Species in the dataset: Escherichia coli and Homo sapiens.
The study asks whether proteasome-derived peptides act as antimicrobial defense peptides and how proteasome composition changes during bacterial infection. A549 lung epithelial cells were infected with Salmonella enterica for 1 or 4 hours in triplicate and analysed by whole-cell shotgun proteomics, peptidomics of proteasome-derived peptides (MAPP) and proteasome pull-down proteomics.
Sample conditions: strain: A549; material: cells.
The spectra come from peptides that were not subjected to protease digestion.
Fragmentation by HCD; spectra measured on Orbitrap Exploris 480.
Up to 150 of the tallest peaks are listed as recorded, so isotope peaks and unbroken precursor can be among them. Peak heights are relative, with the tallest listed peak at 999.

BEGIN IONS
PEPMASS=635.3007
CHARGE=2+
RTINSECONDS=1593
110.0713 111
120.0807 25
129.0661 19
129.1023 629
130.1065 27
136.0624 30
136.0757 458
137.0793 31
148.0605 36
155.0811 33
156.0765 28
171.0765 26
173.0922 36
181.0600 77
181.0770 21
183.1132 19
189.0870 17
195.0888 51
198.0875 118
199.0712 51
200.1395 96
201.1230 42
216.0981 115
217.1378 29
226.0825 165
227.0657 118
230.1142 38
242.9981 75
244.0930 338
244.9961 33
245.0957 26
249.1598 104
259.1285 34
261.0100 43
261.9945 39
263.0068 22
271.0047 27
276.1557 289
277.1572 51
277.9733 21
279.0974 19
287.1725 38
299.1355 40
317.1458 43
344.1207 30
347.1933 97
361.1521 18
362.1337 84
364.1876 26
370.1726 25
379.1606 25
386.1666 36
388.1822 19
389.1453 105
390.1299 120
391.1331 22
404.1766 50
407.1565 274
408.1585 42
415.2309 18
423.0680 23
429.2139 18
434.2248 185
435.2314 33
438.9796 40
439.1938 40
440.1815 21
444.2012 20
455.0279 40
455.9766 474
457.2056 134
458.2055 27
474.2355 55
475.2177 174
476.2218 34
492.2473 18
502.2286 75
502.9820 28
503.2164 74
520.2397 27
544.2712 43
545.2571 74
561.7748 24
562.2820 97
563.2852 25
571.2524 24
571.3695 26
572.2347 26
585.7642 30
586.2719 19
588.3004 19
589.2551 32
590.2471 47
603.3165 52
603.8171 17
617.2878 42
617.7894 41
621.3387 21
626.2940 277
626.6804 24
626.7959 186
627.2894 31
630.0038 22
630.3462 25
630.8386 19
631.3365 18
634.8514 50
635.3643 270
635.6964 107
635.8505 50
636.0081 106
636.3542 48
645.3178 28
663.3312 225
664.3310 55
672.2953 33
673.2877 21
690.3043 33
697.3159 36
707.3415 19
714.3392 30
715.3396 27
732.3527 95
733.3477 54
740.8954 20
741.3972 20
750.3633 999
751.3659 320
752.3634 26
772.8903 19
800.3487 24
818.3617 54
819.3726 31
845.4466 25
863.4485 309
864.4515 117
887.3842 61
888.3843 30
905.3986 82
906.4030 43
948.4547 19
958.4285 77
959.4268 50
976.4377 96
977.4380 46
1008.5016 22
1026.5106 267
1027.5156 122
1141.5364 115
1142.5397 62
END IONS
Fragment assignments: imm(Y) at 136.0757 | imm(Y) isotope at 137.0793 | y1 at 148.0605 | int. ST-H2O at 171.0765 | int. IS-H2O at 183.1132 | int. ST at 189.0870 | int. AK at 200.1395 | int. IS at 201.1230 | a2 at 216.0981 | b2-H2O at 226.0825 | b2-NH3 at 227.0657 | int. TQ at 230.1142 | b2 at 244.0930 | b2 isotope at 245.0957 | int. YI-CO at 249.1598 | y2-NH3 at 259.1285 | y2 at 276.1557 | int. YI at 277.1572 | int. DY at 279.0974 | int. SAK at 287.1725 | int. STQ-H2O at 299.1355 | int. STQ at 317.1458 | y3 at 347.1933 | int. YIS at 364.1876 | a3 at 379.1606 | int. TQSA at 388.1822 | b3-H2O at 389.1453 | b3-NH3 at 390.1299 | b3-NH3 isotope at 391.1331 | int. STQS at 404.1766 | b3 at 407.1565 | b3 isotope at 408.1585 | int. QSAK at 415.2309 | y4 at 434.2248 | y4 isotope at 435.2314 | a4 at 492.2473 | b4-H2O at 502.2286 | b4-NH3 at 503.2164 | b4 at 520.2397 | y5-H2O at 544.2712 | y5-NH3 at 545.2571 | b10 2+ at 561.7748 | y5 at 562.2820 | y5 isotope at 563.2852 | b5-NH3 at 590.2471 | precursor-H2O 2+ at 626.2940 | precursor-H2O 2+ isotope at 626.7959 | y6-H2O at 645.3178 | y6 at 663.3312 | y6 isotope at 664.3310 | b6-H2O at 690.3043 | y7-H2O at 732.3527 | y7 at 750.3633 | y7 isotope at 751.3659 | y7 2nd isotope at 752.3634 | b7-H2O at 818.3617 | b7-H2O isotope at 819.3726 | y8 at 863.4485 | y8 isotope at 864.4515 | b8-H2O at 905.3986 | b8-H2O isotope at 906.4030 | b9-H2O at 976.4377 | b9-H2O isotope at 977.4380 | y9-H2O at 1008.5016 | y9 at 1026.5106 | y9 isotope at 1027.5156 | y10 at 1141.5364 | y10 isotope at 1142.5397
Ranking:
1. QDYISTQSAKE 99%
Modifications: none
Chemical formula: C53H84N14O22
Explained intensity: 62%
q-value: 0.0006
Source protein: Alanyl-tRNA editing protein Aarsd1 (AARSD1, Q9BTE6)
Position in protein: 402-412
Species: Homo sapiens